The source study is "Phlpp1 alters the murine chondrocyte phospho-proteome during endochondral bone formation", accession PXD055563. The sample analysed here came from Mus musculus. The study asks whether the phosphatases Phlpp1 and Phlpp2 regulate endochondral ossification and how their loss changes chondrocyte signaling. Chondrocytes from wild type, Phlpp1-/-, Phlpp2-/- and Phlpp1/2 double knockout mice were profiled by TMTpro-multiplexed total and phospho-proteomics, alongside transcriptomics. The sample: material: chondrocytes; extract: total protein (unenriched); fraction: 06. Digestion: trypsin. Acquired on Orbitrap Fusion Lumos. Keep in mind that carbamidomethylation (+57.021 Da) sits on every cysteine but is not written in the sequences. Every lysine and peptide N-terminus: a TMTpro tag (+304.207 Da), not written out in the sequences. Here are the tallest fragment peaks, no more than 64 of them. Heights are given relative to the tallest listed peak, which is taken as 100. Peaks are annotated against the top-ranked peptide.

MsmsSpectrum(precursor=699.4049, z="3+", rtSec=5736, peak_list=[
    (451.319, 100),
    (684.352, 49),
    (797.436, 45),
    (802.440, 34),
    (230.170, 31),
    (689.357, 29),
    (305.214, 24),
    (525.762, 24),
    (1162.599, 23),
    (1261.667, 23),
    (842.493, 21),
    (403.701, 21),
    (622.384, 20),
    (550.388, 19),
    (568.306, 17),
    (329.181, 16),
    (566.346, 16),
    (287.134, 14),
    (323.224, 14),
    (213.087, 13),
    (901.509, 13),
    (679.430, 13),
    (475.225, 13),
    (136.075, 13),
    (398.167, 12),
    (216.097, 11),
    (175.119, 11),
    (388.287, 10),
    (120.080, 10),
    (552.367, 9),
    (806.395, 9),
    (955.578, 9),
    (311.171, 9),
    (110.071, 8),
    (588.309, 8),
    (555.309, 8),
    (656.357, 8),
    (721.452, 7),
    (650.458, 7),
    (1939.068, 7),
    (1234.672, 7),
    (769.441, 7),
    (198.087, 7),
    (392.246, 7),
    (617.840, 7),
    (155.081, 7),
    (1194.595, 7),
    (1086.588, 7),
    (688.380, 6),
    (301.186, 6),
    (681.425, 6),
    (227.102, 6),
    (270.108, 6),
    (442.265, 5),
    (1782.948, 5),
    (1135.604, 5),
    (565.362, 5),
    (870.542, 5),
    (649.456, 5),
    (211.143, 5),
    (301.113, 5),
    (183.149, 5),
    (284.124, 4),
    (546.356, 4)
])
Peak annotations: y1 = 451.32, y2 = 565.36, y3 = 622.38, y4 = 721.45, b4 = 806.40, b4^2 = 403.70, b6^2 = 525.76, b9^2 = 688.38, a1 = 392.25, immonium F = 120.08, intact tag = 305.21
Putative peptide: DRDDFPIVLVGNK [firm, 99%]
Error: +0.3 ppm; Explained intensity: 26%; Bond coverage: 6 of 12; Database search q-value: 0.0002; Organism: Mus musculus; Residues the ladder does not order: D1-D4, F5-P6, I7-L9